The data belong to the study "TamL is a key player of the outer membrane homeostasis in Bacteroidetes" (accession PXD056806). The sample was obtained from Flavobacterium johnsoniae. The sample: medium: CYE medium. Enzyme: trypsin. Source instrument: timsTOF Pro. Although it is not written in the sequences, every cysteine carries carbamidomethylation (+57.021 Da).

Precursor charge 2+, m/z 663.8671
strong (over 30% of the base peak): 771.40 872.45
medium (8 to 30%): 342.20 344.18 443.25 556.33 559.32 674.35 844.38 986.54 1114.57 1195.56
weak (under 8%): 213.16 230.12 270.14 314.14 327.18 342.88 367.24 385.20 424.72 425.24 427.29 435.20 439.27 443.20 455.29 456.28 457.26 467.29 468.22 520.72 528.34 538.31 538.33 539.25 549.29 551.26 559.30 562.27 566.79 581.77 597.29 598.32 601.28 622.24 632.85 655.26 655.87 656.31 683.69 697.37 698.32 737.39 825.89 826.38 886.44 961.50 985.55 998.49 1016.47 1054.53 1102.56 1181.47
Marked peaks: b2 = 213.16, b3 = 342.20, ELT internal = 344.18, a4 = 427.29, VELT internal = 443.25, b4 = 455.29, a5 = 528.34, b5-H2O = 538.33, y10-NH3^2 = 549.29, b5 = 556.33, y5 = 559.32, PN(deam)GVID internal = 597.29, y11-H2O^2 = 598.32, y6 = 674.35, y7 = 771.40, y8 = 872.45, y9 = 985.55, y10 = 1114.57
Proposed peptides:
#1 IVELTPN(deam)GVIDR, very strong
Share of listed intensity explained: 58%; Bonds covered: 6 of 11; Precursor neutral mass: 1325.720 Da